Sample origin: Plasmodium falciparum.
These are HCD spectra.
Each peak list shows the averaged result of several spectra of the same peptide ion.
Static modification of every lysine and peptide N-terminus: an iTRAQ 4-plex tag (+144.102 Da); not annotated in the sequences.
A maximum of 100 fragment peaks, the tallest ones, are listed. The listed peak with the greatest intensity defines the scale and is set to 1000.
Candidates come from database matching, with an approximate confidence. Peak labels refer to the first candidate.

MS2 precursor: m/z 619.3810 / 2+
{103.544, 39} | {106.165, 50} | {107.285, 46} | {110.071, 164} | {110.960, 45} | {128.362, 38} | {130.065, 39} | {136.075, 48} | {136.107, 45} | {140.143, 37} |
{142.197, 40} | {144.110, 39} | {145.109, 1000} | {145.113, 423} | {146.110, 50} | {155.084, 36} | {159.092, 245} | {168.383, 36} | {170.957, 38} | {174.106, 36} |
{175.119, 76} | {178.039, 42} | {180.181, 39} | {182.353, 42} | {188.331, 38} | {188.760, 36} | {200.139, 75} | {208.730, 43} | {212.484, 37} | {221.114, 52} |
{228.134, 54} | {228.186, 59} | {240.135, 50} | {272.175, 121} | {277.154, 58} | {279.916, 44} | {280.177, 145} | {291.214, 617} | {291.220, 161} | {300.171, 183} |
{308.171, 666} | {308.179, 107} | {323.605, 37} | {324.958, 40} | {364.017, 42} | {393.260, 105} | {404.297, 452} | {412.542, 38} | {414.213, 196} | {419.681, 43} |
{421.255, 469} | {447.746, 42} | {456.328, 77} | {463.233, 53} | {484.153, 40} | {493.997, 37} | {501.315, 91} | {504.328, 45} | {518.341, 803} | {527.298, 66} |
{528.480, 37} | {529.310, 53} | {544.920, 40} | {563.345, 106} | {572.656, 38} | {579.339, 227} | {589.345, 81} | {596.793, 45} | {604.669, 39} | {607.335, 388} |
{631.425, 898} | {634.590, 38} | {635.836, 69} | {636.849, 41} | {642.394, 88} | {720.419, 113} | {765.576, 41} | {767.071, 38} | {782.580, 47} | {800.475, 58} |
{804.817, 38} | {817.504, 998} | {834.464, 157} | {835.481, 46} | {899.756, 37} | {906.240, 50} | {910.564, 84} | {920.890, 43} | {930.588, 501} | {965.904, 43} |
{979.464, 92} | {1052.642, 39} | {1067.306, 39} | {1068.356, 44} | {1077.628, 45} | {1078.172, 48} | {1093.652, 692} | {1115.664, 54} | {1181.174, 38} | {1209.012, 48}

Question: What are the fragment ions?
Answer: y(1) 291.214 | y(2) 404.297 | y(3) 518.341 | y(4) 631.425 | y(5) 817.504 | y(6) 930.588 | b(1) 308.171 | b(2) 421.255 | b(3) 607.335 | b(4) 720.419 | b(5) 834.464 | y(3)-NH3 501.315 | y(5)-NH3 800.475 | a(1) 280.177 | a(2) 393.260 | a(3) 579.339 | int. IN-CO 200.139 | int. IN 228.134 | int. IW-CO 272.175 | int. IW 300.171 | int. WIN 414.213 | int. IWIN 527.298 | immonium Y 136.075 | immonium W 159.092 | intact tag 145.109 | intact tag+i 146.110 | b(5)+i 835.481

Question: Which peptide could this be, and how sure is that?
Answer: YIWINIK
Confidence: 99%

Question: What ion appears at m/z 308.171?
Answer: For m/z 308.171, the assignment is b(1): the first residue (Y), charge 1+.